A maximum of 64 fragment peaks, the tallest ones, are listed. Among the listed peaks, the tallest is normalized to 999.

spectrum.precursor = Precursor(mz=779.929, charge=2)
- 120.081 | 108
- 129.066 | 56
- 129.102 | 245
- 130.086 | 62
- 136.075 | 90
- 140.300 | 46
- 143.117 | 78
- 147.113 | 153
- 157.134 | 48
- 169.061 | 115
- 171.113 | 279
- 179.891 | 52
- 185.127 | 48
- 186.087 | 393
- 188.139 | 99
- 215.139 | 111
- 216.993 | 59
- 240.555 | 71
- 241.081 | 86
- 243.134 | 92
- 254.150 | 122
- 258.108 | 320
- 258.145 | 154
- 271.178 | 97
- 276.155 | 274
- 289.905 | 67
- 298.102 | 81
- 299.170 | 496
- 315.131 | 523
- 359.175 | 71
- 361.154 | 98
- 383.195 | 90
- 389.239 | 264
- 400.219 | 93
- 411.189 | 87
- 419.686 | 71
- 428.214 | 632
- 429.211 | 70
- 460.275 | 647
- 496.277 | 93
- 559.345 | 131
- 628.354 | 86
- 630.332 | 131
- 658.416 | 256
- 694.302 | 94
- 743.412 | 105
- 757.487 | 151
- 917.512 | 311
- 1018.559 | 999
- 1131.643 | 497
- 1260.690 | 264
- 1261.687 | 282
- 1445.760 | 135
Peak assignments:
147.113 → y1
276.155 → y2
389.239 → y3
460.275 → y4
559.345 → y5
658.416 → y6
757.487 → y7
917.512 → y8
1018.559 → y9
1131.643 → y10
1260.690 → y11
1445.760 → y13
171.113 → b2
299.170 → b3
428.214 → b4
129.102 → y1-H2O
130.086 → y1-NH3
258.145 → y2-H2O
411.189 → b4-NH3
143.117 → a2
271.178 → a3
400.219 → a4
157.134 → internal AI-CO
185.127 → internal AI
186.087 → internal GQ
215.139 → internal IT
243.134 → internal EI
258.108 → internal QE
315.131 → internal GQE
359.175 → internal C(cam)VV
361.154 → internal TC(cam)V
429.211 → b4 M+1
1261.687 → y11 M+1
Sequences that fit: {"IGQEITC(cam)VVVAIEK": "99%"}
PTMs: carbamidomethylation on C7
Formula: C68H119N17O22S
Share of listed intensity explained: 83%
Bond coverage: 13 of 13
Source protein: Small ribosomal subunit protein bS1 (rpsA, P56008)
Taxon: Helicobacter pylori
Observed mass: 1557.843 Da

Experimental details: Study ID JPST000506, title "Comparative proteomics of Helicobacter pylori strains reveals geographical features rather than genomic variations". Conditions of this sample: organism: Helicobacter pylori. Protein digestion was performed with trypsin.